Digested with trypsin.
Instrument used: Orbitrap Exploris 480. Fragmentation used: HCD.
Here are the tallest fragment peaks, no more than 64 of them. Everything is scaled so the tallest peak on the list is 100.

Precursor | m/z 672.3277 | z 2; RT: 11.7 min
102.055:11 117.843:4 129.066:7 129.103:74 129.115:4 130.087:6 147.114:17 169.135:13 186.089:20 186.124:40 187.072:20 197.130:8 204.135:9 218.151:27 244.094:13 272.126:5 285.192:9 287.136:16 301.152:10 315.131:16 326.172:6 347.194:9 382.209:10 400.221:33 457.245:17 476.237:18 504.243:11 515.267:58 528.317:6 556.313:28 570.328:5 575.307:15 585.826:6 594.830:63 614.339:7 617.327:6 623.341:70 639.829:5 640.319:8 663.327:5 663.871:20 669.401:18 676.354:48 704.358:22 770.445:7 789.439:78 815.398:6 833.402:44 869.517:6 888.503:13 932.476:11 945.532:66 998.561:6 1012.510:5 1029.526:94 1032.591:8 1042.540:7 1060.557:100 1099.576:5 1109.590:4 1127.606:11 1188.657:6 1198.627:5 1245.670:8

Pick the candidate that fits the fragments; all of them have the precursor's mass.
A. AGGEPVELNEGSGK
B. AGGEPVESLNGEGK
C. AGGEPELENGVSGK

B

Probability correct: 99%
Explained peaks: 147.114 y1, 204.135 y2, 504.243 y5, 617.327 y6, 704.358 y7, 833.402 y8, 932.476 y9, 1029.526 y10, 515.267 y10++, 129.066 b2, 186.089 b3, 315.131 b4, 129.103 y1-H2O, 130.087 y1-NH3, 186.124 y2-H2O, 815.398 y8-H2O, 1012.510 y10-NH3, 287.136 a4, 663.327 precursor-H2O++, 244.094 int(GGE), 326.172 int(EPV), 102.055 Imm-E